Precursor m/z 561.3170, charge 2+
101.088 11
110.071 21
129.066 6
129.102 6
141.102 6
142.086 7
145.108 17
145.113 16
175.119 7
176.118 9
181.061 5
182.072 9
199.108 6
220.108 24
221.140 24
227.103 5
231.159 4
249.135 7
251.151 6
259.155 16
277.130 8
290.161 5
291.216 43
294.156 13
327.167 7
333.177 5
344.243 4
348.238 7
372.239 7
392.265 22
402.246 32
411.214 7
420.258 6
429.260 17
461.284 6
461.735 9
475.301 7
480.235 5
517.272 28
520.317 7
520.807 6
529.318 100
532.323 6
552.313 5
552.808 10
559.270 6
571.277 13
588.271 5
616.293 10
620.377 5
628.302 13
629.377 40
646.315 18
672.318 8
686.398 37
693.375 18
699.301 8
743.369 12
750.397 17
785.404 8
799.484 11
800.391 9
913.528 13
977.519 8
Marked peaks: y1 (291.216), y2 (392.265), y5 (693.375), y6 (750.397), b1 (259.155), b2 (372.239), b3 (429.260), y3-CH4SO (475.301), y4-CH4SO (532.323), y5-CH4SO (629.377), y6-CH4SO (686.398), y7-CH4SO (799.484), a1 (231.159), a2 (344.243), p-CH4SO(2+) (529.318), p-H2O(2+) (552.313), p-NH3(2+) (552.808)
Leading candidate: (+144.10)-NLGPGM(+15.99)TK(+144.10) (prob. 98%)
PTMs: an iTRAQ 4-plex tag on the N-terminus, oxidation on M6 and an iTRAQ 4-plex tag on K8 | Calculated mass: 1120.6154 Da | Matched intensity: 43% | From protein: Vinculin (VCL, P18206)

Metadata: The sample comes from Homo sapiens. The study examines the proteomic basis of intracranial aneurysm formation, rupture and subsequent cerebral vasospasm. Pooled brain vessel tissue and serum from three patient subgroups with intracranial aneurysm and a control group without cerebrovascular disorder were compared by iTRAQ labelling, with each run holding all four groups. Conditions of this sample: material: brain vessel tissue; groups in itraq mix: control and three intracranial aneurysm subgroups (pooled). The proteins had been digested by trypsin. Instrument and fragmentation method: LTQ Orbitrap, HCD.